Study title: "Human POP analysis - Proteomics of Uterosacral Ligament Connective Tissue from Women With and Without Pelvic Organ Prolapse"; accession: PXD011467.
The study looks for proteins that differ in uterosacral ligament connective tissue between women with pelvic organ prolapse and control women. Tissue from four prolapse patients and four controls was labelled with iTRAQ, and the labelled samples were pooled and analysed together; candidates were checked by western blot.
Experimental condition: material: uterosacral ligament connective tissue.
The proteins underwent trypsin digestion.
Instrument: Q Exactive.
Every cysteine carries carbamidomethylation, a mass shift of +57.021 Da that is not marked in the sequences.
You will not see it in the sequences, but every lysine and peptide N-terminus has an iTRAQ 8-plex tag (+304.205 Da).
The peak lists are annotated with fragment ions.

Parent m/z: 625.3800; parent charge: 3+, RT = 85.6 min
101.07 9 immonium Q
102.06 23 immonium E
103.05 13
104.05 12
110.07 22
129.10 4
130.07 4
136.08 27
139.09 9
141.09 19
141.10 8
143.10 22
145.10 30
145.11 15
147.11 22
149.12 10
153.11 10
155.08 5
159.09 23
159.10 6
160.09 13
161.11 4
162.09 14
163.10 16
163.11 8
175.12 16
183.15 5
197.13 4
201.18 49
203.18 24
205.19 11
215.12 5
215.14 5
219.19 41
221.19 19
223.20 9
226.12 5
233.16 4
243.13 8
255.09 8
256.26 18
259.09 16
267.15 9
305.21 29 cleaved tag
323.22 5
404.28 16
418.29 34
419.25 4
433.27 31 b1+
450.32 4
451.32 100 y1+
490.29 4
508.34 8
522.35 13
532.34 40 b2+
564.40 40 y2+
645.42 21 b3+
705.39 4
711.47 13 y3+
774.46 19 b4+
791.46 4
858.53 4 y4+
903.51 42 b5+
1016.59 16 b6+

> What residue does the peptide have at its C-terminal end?
Lysine (K).

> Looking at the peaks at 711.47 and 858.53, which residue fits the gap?
The gap comes to 147.06. The residue that fits is phenylalanine (F), residue mass 147.07.

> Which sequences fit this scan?
- QVLEEIFFLK - 99%